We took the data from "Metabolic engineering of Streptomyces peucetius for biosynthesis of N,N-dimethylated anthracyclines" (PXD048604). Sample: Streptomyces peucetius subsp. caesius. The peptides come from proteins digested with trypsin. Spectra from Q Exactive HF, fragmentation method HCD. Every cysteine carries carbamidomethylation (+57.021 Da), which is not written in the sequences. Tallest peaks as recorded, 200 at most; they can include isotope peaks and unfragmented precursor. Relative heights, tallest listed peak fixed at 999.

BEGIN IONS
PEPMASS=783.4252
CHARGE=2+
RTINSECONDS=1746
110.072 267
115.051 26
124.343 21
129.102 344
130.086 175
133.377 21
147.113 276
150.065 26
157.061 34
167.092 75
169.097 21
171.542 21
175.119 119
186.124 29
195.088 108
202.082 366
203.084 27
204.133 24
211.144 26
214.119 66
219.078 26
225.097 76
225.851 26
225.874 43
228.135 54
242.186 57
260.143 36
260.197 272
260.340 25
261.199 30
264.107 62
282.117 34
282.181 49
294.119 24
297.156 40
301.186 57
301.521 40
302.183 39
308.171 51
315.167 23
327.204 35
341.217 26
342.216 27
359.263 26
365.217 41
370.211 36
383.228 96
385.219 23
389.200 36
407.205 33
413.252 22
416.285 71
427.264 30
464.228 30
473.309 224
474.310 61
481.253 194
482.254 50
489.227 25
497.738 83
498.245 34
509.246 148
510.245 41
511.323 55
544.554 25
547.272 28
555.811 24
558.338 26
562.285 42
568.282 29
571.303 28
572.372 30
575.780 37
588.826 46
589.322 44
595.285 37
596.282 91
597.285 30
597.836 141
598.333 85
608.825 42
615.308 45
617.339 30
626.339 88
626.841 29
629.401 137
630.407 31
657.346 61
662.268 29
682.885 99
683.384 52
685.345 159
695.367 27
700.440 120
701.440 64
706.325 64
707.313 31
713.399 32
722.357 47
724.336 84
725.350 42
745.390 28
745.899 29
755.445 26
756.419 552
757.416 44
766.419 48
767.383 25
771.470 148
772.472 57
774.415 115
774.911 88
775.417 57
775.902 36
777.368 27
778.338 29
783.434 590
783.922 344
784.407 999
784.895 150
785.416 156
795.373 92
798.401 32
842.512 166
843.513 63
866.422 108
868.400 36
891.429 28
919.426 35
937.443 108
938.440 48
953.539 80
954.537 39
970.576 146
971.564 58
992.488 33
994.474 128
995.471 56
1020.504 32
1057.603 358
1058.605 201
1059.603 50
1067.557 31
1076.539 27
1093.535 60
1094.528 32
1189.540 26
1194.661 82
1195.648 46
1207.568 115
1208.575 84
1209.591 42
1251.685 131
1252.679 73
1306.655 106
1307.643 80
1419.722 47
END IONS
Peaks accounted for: 147.113 is y1 | 260.197 is y2 | 359.263 is y3 | 416.285 is y4 | 473.309 is y5 | 572.372 is y6 | 629.401 is y7 | 700.440 is y8 | 771.470 is y9 | 842.512 is y10 | 970.576 is y11 | 1057.603 is y12 | 1194.661 is y13 | 597.836 is y13^2+ | 1251.685 is y14 | 626.339 is y14^2+ | 682.885 is y15^2+ | 202.082 is b2 | 315.167 is b3 | 509.246 is b5 | 596.282 is b6 | 724.336 is b7 | 795.373 is b8 | 866.422 is b9 | 937.443 is b10 | 994.474 is b11 | 497.738 is b11^2+ | 1093.535 is b12 | 547.272 is b12^2+ | 575.780 is b13^2+ | 1207.568 is b14 | 1306.655 is b15 | 1419.722 is b16 | 129.102 is y1-18 | 130.086 is y1-17 | 242.186 is y2-18 | 413.252 is y10-17^2+ | 953.539 is y11-17 | 588.826 is y13-18^2+ | 617.339 is y14-18^2+ | 297.156 is b3-18 | 706.325 is b7-18 | 707.313 is b7-17 | 777.368 is b8-18 | 778.338 is b8-17 | 919.426 is b10-18 | 489.227 is b11-17^2+ | 595.285 is b14-18^2+ | 481.253 is a5 | 568.282 is a6 | 767.383 is a8 | 774.415 is parent-18^2+ | 115.051 is internal-GG | 167.092 is internal-GH-28 | 195.088 is internal-GH | 214.119 is internal-AAA | 225.097 is internal-HS | 228.135 is internal-NI | 264.107 is internal-GHS-18 | 282.117 is internal-GHS | 308.171 is internal-IGH | 327.204 is internal-GGVI | 110.072 is imm. H | 203.084 is b2 iso1 | 261.199 is y2 iso1 | 474.310 is y5 iso1 | 482.254 is a5 iso1 | 498.245 is b11^2+ iso1 | 510.245 is b5 iso1 | 597.285 is b6 iso1 | 598.333 is y13^2+ iso1 | 626.841 is y14^2+ iso1 | 630.407 is y7 iso1 | 683.384 is y15^2+ iso1 | 701.440 is y8 iso1 | 772.472 is y9 iso1 | 774.911 is parent-18^2+ iso1 | 775.417 is parent-18^2+ iso2 | 843.513 is y10 iso1 | 938.440 is b10 iso1 | 954.537 is y11-17 iso1 | 995.471 is b11 iso1 | 1058.605 is y12 iso1 | 1059.603 is y12 iso2 | 1208.575 is b14 iso1 | 1252.679 is y14 iso1
Sequence: SNIGHSQAAAGVGGVIK (prob. 90%); or SNLGHSQAAAGVGGVIK (prob. 5%)
Elemental formula: C66H112N22O22 | Precursor neutral mass: 1564.836 Da | Order taken from the database: S1-N2